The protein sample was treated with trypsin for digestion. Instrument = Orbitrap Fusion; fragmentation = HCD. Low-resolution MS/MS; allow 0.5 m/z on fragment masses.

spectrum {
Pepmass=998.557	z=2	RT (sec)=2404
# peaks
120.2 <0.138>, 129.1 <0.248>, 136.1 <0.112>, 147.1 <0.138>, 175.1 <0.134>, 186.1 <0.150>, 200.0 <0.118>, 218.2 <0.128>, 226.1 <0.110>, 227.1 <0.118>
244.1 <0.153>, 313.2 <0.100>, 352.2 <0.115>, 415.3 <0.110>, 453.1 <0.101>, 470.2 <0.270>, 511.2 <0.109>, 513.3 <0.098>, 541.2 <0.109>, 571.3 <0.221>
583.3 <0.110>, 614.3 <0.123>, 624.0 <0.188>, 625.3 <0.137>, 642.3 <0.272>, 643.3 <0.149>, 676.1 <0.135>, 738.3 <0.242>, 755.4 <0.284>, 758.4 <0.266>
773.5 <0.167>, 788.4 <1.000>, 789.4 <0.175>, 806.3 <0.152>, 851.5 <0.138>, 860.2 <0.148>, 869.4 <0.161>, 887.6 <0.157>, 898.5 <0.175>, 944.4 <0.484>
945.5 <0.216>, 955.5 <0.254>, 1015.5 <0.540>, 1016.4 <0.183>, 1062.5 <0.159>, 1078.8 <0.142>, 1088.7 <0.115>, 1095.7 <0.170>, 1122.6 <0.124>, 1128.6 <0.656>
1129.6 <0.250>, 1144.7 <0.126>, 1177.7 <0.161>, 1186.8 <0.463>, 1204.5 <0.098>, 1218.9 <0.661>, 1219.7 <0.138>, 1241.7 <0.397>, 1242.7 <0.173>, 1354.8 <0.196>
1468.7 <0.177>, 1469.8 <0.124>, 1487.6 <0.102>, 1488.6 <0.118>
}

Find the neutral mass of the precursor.
With 1.00728 as the proton mass, (m/z − 1.00728) × 2 = 1995.099 Da.

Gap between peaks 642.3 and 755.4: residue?
Observed difference: 113.1. Matching residue: leucine or isoleucine (L/I). Residue mass: 113.1.

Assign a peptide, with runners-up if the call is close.
ITANQNLIIAGVPESEKAK
Confidence: secure

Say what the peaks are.
147.1	y1
218.2	y2
788.4	y7
887.6	y8
944.4	y9
1015.5	y10
1128.6	y11
1241.7	y12
1354.8	y13
1468.7	y14
642.3	b6
755.4	b7
129.1	y1-H2O
200.0	y2-H2O
869.4	y8-H2O
511.2	b5-NH3
738.3	b7-NH3
851.5	b8-NH3
614.3	a6
643.3	b6 iso1
789.4	y7 iso1
945.5	y9 iso1
1016.4	y10 iso1
1129.6	y11 iso1
1242.7	y12 iso1
1469.8	y14 iso1

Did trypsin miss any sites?
The chain stayed uncut after K17, which makes 1.